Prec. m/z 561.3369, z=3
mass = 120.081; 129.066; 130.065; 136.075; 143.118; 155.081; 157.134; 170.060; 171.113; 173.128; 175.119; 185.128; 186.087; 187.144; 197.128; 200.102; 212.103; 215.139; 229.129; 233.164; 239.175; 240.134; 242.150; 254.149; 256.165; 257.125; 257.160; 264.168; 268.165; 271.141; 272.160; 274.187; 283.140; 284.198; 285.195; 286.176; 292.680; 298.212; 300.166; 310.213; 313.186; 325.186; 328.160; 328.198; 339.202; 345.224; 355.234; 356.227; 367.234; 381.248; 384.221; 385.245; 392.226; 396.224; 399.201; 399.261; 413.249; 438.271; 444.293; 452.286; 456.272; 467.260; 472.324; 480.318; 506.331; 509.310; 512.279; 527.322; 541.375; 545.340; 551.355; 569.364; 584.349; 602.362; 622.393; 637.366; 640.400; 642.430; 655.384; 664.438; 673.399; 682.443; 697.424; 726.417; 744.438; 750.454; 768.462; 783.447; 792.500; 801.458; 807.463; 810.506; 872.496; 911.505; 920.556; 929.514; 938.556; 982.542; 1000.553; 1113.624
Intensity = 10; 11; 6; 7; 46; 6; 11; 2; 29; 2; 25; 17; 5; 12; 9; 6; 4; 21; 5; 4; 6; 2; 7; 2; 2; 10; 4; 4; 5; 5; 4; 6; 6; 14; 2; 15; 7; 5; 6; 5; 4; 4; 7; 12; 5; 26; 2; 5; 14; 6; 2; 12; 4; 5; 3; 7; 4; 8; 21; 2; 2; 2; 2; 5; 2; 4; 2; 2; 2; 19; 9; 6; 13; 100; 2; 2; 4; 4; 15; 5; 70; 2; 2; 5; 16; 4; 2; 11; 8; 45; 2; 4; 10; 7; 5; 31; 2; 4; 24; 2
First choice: GLLTLALAGAGAAGTVAVR (almost certain)
Molecular formula: C74H132N22O22; Backbone bonds with an ion: 16 of 18; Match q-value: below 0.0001; Source protein: Uncharacterized protein (FRAAL6767, Q0RAZ8); Residues: 170-188; Species: Frankia alni; Order taken from the database: G1-L2, L5-A6
Peaks accounted for: internal AG = 129.066, a(2) = 143.118, internal LA-CO = 157.134, b(2) = 171.113, y(1) = 175.119, internal LA = 185.128, internal GAG = 186.087, internal LT-CO = 187.144, internal LT-H2O = 197.128, internal AGA = 200.102, internal LT = 215.139, internal LAG = 242.150, internal TVA-H2O = 254.149, internal ALA = 256.165, internal AGAG = 257.125, y(2)-NH3 = 257.160, y(5)-H2O^2 = 264.168, internal TLA-H2O = 268.165, internal AGAA = 271.141, internal TVA = 272.160, y(2) = 274.187, b(3) = 284.198, internal TLA = 286.176, y(6)-H2O^2 = 292.680, internal LAL = 298.212, internal ALAG = 313.186, y(3)-NH3 = 328.198, y(3) = 345.224, b(4)-H2O = 367.234, b(4) = 385.245, y(9)-H2O^2 = 392.226, internal LTLA = 399.261, y(4) = 444.293, b(5)-H2O = 480.318, y(5) = 545.340, b(6)-H2O = 551.355, b(6) = 569.364, y(6)-H2O = 584.349, y(6) = 602.362, y(7)-H2O = 655.384, b(7)-H2O = 664.438, y(7) = 673.399, b(7) = 682.443, y(8)-H2O = 726.417, y(8) = 744.438, y(9)-H2O = 783.447, b(9)-H2O = 792.500, y(9) = 801.458, b(9) = 810.506, y(10) = 872.496, y(11)-H2O = 911.505, b(11)-H2O = 920.556, y(11) = 929.514, b(11) = 938.556, y(12)-H2O = 982.542, y(12) = 1000.553

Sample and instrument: Sampled organism(s): Frankia alni ACN14a. Proteins briefly run into SDS-PAGE, excised as a single band, trypsin-digested; peptides analysed by nanoLC-MS/MS on a Q Exactive HF. Sample details: strain: ACN14a. Proteolysis: trypsin.